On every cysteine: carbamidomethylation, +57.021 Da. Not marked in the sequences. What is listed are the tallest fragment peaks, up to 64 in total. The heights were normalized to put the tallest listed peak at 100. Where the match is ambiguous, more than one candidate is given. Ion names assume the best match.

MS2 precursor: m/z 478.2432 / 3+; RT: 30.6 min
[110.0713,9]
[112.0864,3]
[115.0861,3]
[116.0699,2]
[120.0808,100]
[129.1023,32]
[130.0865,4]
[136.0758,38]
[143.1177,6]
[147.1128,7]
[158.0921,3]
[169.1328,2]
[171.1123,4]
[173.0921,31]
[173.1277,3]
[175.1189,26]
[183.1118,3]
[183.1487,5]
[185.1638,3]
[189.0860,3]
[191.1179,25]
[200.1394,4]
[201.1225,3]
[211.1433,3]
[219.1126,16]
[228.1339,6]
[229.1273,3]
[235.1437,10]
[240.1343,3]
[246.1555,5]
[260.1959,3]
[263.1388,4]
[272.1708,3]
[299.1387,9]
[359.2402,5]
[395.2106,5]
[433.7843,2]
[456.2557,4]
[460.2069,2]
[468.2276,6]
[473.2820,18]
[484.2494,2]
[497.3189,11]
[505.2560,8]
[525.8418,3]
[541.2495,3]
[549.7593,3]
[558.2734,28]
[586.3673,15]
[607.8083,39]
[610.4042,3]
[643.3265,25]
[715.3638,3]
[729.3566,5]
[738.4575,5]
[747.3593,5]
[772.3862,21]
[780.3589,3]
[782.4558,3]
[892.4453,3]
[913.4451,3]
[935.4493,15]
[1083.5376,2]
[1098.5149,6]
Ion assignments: 175.1189 -> y1 +R | 505.2560 -> y4 +GCL | 395.2106 -> y7^2 +GAR | 558.2734 -> y9^2 +YY | 607.8083 -> y10^2 +V | 643.3265 -> y11^2 +A | 219.1126 -> b2 +FA | 158.0921 -> y1-17 | 715.3638 -> y6-17 | 772.3862 -> y7-17 | 935.4493 -> y8-17 | 468.2276 -> y8-17^2 | 1098.5149 -> y9-17 | 549.7593 -> y9-17^2 | 191.1179 -> a2 | 143.1177 -> internal AV-28 | 171.1123 -> internal AV | 235.1437 -> internal VY-28 | 263.1388 -> internal VY | 112.0864 -> immonium R-17 | 120.0808 -> immonium F | 136.0758 -> immonium Y
Possible sequences:
1. FAVYYGARGCLR	99%
Intensity explained: 62% | Cleavages seen: 6 of 11 | Measured neutral mass: 1431.708 Da | Order not shown by the fragments: G6-R8, G9-L11

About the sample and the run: Recorded for this sample: run type: standard. Spectra were acquired by HCD fragmentation. Material: synthetic peptides.